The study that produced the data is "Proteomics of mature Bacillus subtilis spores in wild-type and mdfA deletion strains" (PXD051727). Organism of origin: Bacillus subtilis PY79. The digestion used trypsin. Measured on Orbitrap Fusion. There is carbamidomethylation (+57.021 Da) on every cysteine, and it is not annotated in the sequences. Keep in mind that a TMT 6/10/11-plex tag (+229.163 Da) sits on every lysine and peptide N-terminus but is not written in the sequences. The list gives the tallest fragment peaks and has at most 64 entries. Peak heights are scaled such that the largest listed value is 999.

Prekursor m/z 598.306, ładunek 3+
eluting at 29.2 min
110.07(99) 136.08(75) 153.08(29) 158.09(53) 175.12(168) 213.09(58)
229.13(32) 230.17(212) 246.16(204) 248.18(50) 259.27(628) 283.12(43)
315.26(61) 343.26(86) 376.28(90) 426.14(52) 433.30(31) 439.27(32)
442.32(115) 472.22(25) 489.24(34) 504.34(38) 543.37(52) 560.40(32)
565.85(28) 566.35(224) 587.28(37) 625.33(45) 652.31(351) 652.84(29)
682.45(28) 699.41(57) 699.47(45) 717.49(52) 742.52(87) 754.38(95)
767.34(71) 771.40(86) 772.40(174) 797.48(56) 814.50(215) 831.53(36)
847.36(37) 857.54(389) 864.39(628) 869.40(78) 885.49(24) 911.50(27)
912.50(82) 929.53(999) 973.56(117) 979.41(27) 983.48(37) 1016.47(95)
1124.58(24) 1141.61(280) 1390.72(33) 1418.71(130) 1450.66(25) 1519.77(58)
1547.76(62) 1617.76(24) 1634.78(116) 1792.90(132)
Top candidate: IVTRDDPDYNEAR
Conf.: near certain
Chemical formula: C73[13C]4H122N21[15N]O27
Theoretical neutral mass: 1791.8954 Da
Intensity explained: 60%
Ion assignments: y1 (175.12) | y2 (246.16) | y4 (489.24) | y5 (652.31) | y6 (767.34) | y7 (864.39) | y8 (979.41) | y12 (1450.66) | b1 (343.26) | b2 (442.32) | b3 (543.37) | b4 (699.47) | b5 (814.50) | b6 (929.53) | b8 (1141.61) | b9++ (652.84) | b10 (1418.71) | b11 (1547.76) | y1-NH3 (158.09) | y2-NH3 (229.13) | y4-NH3 (472.22) | y7-NH3 (847.36) | b4-NH3 (682.45) | b5-NH3 (797.48) | b6-NH3 (912.50) | b8-NH3 (1124.58) | a1 (315.26) | a10 (1390.72) | a11 (1519.77) | p (1792.90) | int DP (213.09) | Imm-Y (136.08) | whole tag (230.17)